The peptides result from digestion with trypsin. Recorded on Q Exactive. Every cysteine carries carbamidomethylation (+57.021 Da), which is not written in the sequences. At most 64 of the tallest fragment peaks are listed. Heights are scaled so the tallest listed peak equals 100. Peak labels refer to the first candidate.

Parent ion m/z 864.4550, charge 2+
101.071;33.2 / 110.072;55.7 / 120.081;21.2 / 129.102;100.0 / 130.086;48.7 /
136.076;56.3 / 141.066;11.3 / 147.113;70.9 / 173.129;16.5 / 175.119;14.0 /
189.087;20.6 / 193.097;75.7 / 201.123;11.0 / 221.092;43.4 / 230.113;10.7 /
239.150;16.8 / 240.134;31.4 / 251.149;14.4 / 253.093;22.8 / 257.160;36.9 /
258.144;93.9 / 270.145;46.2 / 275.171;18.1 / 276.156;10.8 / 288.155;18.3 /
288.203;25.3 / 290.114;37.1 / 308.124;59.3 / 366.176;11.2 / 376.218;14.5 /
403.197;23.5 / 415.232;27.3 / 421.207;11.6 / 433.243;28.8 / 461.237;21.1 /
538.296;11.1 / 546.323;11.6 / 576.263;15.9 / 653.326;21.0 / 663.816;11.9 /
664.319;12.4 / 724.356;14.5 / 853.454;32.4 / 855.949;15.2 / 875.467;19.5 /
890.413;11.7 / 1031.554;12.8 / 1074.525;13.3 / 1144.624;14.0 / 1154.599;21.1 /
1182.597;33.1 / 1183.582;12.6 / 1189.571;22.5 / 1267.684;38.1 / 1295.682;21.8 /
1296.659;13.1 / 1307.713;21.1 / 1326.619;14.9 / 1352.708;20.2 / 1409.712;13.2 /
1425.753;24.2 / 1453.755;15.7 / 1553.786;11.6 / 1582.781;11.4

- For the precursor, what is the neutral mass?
  The neutral mass is 1726.895 Da, from (m/z − 1.00728) × 2.

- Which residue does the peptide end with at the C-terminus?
  That is lysine (K).

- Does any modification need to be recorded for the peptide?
  No, nothing to report.

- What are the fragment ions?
  147.113 (y1 +K) | 275.171 (y2 +Q) | 376.218 (y3 +T) | 433.243 (y4 +G) | 546.323 (y5 +I) | 875.467 (y8 +PTM) | 1031.554 (y9 +R) | 1307.713 (y11 +YL) | 221.092 (b2 +GY) | 308.124 (b3 +S) | 421.207 (b4 +L) | 853.454 (b7 +YLR) | 1182.597 (b10 +PTM) | 1295.682 (b11 +I) | 1352.708 (b12 +G) | 1453.755 (b13 +T) | 129.102 (y1-H2O) | 130.086 (y1-NH3) | 257.160 (y2-H2O) | 258.144 (y2-NH3) | 415.232 (y4-H2O) | 290.114 (b3-H2O) | 403.197 (b4-H2O) | 193.097 (a2) | 1154.599 (a10) | 1267.684 (a11) | 1425.753 (a13) | 855.949 (p-NH3 2+) | 173.129 (int(SL-CO)) | 201.123 (int(SL)) | 230.113 (int(TQ)) | 101.071 (immonium Q) | 136.076 (immonium Y)

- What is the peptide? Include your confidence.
  GYSLYLRPTMIGTQK (confidence 0.90)

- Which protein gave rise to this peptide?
  Branched-chain-amino-acid aminotransferase (ilv-6, Q7S699), residues 171 to 185.